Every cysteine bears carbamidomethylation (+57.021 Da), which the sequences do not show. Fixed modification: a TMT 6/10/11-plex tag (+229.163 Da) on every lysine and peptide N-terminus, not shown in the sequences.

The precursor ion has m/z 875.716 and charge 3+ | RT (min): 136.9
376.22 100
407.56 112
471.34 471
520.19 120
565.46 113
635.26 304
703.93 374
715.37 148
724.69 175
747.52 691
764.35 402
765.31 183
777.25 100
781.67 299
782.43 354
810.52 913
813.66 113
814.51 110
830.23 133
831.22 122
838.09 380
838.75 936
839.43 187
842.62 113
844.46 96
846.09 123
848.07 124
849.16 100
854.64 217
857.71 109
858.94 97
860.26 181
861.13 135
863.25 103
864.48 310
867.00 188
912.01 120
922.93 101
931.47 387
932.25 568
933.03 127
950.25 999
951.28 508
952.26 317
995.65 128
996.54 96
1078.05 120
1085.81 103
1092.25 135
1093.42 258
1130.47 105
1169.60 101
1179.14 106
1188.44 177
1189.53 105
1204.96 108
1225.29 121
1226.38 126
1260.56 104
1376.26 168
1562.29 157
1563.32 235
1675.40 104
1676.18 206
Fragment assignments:
520.19  y4
635.26  y5 +D
764.35  y6 +E
950.25  y7 +W
1078.05  y17 2+
471.34  b2 +IQ
724.69  b10 2+
838.75  b12 2+ +DI
931.47  b13 2+ +W
715.37  b4 or b10-H2O 2+
765.31  y6 M+1
951.28  y7 M+1
Likeliest peptide: IQPFDDDEEEDIWEDDETR
P(correct): 0.99
Close rivals: none close
Formula: C109[13C]4H162N25[15N]O46 | Explained intensity: 33% | Cleavages seen: 6 of 18 | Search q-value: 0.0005 | From protein: Serine/threonine-protein phosphatase 6 regulatory subunit 2 (Ppp6r2, Q8R3Q2) | Residues whose order the peaks leave open: I1-Q2, P3-E10, D11-I12, D16-R19

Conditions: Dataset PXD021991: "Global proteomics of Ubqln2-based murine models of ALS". The study's record names Homo sapiens and Mus musculus. Experimental condition: material: hippocampus; tmt channels: Ubqln2 knockout and wild type littermates mixed; method: TMT10-plex SPS-MS3, Orbitrap Fusion; fraction: 4. Enzymatic digestion was performed using trypsin. The technique used to fragment the peptides was CID. Low-resolution MS/MS; allow 0.5 m/z on fragment masses.